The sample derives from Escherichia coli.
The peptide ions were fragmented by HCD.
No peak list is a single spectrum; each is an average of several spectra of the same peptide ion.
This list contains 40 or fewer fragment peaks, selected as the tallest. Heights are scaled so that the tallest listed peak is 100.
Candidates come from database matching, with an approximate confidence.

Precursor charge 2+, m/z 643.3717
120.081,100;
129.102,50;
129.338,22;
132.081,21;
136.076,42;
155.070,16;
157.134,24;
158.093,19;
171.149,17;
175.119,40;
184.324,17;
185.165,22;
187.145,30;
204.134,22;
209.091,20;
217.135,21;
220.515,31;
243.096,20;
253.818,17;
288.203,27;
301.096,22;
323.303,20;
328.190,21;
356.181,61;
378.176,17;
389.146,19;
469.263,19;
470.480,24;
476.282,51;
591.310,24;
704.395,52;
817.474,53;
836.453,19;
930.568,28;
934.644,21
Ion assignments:
y1-NH3: 158.093
y1: 175.119
b2: 243.096
a3: 328.190
b3: 356.181
b4: 469.263
y4: 476.282
y5: 591.310
y6: 704.395
y7: 817.474
y8: 930.568
Candidate: (fo)-DVIILLDSITR
Confidence in the match: firm, 99%
PTMs: formylation on the N-terminus
Elemental formula: C57H100N14O19
Explained intensity: 38%
Source protein: Transcription termination factor Rho (rho, P0AG30)
Location: 259-269
Residues the ladder does not order: D1-V2, S8-T10